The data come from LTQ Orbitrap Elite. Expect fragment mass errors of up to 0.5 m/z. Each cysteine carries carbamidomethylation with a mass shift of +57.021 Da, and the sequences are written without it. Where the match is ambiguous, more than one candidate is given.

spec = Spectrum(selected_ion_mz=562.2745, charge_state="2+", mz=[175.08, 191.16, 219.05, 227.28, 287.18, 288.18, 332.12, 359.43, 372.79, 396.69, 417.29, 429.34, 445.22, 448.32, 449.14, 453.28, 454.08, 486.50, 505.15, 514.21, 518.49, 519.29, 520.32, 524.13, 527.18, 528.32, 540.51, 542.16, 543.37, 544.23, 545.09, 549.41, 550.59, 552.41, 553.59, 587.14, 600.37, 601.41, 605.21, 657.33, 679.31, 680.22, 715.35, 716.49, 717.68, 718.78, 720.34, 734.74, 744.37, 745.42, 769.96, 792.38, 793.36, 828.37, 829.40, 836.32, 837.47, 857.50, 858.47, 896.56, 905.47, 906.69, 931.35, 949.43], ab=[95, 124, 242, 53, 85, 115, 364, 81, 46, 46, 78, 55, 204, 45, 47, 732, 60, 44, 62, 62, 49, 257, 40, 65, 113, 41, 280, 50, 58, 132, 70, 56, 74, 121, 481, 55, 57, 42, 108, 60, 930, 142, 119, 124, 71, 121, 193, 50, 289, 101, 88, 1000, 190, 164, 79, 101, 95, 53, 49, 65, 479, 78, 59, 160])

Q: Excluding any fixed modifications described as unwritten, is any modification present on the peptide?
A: No modification to report.

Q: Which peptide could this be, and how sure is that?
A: SMILCCAIR, 0.99

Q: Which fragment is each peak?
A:
ion	m/z
y6+	792.38
y5+	679.31
y7++	453.28
precursor-H2O++	553.59
y7+	905.47
b3+	332.12
y4+	519.29
b2+	219.05
b4+	445.22
y6+ M+1	793.36
b8+	949.43
y5+ M+1	680.22
a2+	191.16
y2+	288.18
b5+	605.21
b7+	836.32
y1+	175.08
a4+	417.29
b8-H2O+	931.35
y6++	396.69
y4+ M+1	520.32

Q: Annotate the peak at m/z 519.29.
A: m/z 519.29 is labelled y4+, which refers to the last 4 residues (CAIR), charge 1+.

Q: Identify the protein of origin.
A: CD9 antigen (Cd9, P40240), residues 212 to 220.

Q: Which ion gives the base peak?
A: The signal at m/z 792.38 is annotated y6+: the last 6 residues (LCCAIR), charge 1+.

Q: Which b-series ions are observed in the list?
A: b2, b3, b4, b5, b7 and b8.